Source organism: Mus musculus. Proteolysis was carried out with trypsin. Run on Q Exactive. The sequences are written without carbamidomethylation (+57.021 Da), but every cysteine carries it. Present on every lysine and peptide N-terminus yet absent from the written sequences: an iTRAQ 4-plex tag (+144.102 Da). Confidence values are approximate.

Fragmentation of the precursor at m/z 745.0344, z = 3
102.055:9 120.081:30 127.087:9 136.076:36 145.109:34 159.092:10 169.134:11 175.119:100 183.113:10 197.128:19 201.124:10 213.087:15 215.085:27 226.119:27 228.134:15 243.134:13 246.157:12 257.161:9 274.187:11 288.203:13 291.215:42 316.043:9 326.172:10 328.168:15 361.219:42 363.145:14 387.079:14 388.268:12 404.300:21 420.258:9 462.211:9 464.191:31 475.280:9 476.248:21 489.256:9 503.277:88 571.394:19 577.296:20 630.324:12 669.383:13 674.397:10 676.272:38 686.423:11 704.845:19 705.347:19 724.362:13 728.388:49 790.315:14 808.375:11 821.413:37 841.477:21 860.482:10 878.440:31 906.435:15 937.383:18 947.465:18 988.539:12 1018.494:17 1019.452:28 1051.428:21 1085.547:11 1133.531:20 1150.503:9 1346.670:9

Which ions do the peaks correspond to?
y1+ +R = 175.119, y3+ +CE = 464.191, y5+ +PD = 676.272, y6+ +N = 790.315, y7+ +F = 937.383, y8+ +N = 1051.428, y9+ +V = 1150.503, b3+ +VMQ = 503.277, b5+ +PQ = 728.388, b6+ +I = 841.477, y13-H2O++ = 808.375, a3+ = 475.280, imm(E) = 102.055, imm(F) = 120.081, cleaved tag = 145.109

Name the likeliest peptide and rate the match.
VMQPQILEVNFNPDCER
Conf.: confident